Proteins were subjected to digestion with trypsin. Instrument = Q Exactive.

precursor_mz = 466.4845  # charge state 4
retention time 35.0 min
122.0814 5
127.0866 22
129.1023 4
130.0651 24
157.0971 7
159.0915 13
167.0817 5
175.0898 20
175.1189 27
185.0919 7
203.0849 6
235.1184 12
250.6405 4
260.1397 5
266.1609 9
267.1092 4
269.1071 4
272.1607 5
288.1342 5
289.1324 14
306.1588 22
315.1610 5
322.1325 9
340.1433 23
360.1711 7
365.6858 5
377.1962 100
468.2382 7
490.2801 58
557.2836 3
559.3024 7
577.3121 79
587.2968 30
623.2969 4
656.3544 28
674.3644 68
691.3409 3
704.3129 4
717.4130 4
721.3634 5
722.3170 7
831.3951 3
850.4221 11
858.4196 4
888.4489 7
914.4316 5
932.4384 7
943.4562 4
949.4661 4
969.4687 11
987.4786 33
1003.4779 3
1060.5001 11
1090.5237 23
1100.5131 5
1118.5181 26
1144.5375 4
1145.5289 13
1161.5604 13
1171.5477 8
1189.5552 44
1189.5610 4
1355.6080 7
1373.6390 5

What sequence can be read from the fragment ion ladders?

The 4+ precursor ion, m/z 466.4845, has neutral mass 1861.909 Da.

Here is the y series, read from the C-terminus and starting from water plus a proton (19.018):
y1 175.1189: +156.1011 = R
y2 306.1588: +131.0399 = M
y3 377.1962: +71.0374 = A
y4 490.2801: +113.0839 = L/I
y5 577.3121: +87.0320 = S
y6 674.3644: +97.0523 = P
y? 1161.5604: +487.1960 = unidentified residues
Difference between MH+ and the last y ion: 701.36 = unidentified residues

With a proton (1.007) as the starting point, the b ladder from the N-terminus reads:
b2 203.0849: +202.0776 = a mass that would fit A + M, or C + V, or D + S, or T + T
b3 340.1433: +137.0584 = H
b4 468.2382: +128.0949 = K
b? 831.3951: +363.1569 = unidentified residues
b? 932.4384: +101.0433 = T
b? 1118.5181: +186.0797 = W
b? 1189.5552: +71.0371 = A
b? 1373.6390: +184.0838 = a mass that would fit P + S

Joining the ladders at b 468.2382 and y 1161.5604: 234.12 = a mass that would fit H + P
Joining the ladders at b 831.3951 and y 1161.5604: 129.03 = E

What the steps support is [202.0776 Da]HK[234.12 Da]ETWAPSLAMR; they leave the rest open. Each L may be isoleucine.

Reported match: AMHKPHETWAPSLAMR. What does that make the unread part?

AM weighs 202.078, for the gap of 202.0776.
PH weighs 234.112, for the gap of 234.12.
The whole peptide comes to 1861.908 Da, against 1861.909 measured.

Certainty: confident
Fragment annotation:
m/z 157.0971: PS-CO internal
m/z 159.0915: imm W
m/z 167.0817: PS-H2O internal
m/z 175.0898: a2
m/z 175.1189: y1
m/z 185.0919: PS internal
m/z 203.0849: b2
m/z 235.1184: PH internal
m/z 260.1397: TW-CO internal
m/z 266.1609: HK internal
m/z 267.1092: HE internal
m/z 269.1071: MH internal
m/z 272.1607: SLA internal
m/z 288.1342: TW internal
m/z 289.1324: y2-NH3
m/z 306.1588: y2
m/z 322.1325: b3-H2O
m/z 340.1433: b3
m/z 360.1711: y3-NH3
m/z 377.1962: y3
m/z 468.2382: b4
m/z 490.2801: y4
m/z 559.3024: y5-H2O
m/z 577.3121: y5
m/z 656.3544: y6-H2O
m/z 674.3644: y6
m/z 831.3951: b7
m/z 914.4316: b8-H2O
m/z 932.4384: b8
m/z 1090.5237: a9
m/z 1100.5131: b9-H2O
m/z 1118.5181: b9
m/z 1144.5375: y10-NH3
m/z 1161.5604: y10
m/z 1171.5477: b10-H2O
m/z 1189.5552: b10
m/z 1373.6390: b12